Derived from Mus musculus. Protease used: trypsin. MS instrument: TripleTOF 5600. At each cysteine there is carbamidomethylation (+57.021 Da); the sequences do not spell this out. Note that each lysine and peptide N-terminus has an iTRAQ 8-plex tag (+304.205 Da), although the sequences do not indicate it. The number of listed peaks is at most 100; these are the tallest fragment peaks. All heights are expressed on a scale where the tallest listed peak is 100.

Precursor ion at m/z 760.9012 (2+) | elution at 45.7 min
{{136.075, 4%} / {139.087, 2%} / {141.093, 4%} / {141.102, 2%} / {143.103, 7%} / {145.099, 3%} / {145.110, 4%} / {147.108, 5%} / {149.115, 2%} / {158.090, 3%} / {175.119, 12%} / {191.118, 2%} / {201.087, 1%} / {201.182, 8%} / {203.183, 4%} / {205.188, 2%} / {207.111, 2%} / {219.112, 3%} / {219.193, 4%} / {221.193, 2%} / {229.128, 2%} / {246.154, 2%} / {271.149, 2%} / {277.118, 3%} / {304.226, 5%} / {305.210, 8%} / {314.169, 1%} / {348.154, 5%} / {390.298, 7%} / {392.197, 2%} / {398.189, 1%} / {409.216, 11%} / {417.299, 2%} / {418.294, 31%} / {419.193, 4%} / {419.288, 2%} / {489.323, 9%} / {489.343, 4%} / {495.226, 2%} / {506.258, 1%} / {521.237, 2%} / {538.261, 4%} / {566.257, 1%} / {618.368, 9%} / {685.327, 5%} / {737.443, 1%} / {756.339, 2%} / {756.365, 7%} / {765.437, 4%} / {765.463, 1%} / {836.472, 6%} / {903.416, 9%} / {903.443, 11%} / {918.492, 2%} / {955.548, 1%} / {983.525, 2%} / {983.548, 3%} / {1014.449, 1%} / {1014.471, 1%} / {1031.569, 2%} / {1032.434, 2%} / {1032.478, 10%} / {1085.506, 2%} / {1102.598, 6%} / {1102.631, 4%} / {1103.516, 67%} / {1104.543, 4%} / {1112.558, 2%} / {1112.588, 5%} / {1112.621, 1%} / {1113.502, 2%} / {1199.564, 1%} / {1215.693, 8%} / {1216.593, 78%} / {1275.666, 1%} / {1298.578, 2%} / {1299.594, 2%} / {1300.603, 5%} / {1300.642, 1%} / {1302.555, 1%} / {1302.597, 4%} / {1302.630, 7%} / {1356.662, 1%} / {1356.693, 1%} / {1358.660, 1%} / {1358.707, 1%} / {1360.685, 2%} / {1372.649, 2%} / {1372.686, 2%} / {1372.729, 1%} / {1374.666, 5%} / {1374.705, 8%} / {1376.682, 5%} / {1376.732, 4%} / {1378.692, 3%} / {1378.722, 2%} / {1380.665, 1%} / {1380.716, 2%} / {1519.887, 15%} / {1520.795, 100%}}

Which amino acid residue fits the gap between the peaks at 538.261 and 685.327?
The gap comes to 147.066. The residue that fits is phenylalanine (F), residue mass 147.068.

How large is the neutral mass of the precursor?
Taking the proton mass 1.00728 off the m/z and then multiplying by 2 gives 1519.788 Da.

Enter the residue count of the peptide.
The peptide is 10 residues long.

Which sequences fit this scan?
IAEFAFEYAR (prob. 99%)

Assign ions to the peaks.
175.119 (y1+) | 246.154 (y2+) | 409.216 (y3+) | 538.261 (y4+) | 685.327 (y5+) | 756.365 (y6+) | 903.443 (y7+) | 1032.478 (y8+) | 1103.516 (y9+) | 418.294 (b1+) | 489.343 (b2+) | 618.368 (b3+) | 765.437 (b4+) | 836.472 (b5+) | 983.548 (b6+) | 1112.588 (b7+) | 1275.666 (b8+) | 158.090 (y1-NH3+) | 229.128 (y2-NH3+) | 392.197 (y3-NH3+) | 521.237 (y4-NH3+) | 1014.471 (y8-H2O+) | 1085.506 (y9-H2O+) | 390.298 (a1+) | 737.443 (a4+) | 955.548 (a6+) | 1520.795 (precursor+) | 348.154 (int. AEF) | 419.193 (int. AEFA) | 495.226 (int. EFAF) | 136.075 (immonium Y) | 305.210 (cleaved tag)

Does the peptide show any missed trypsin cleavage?
None present.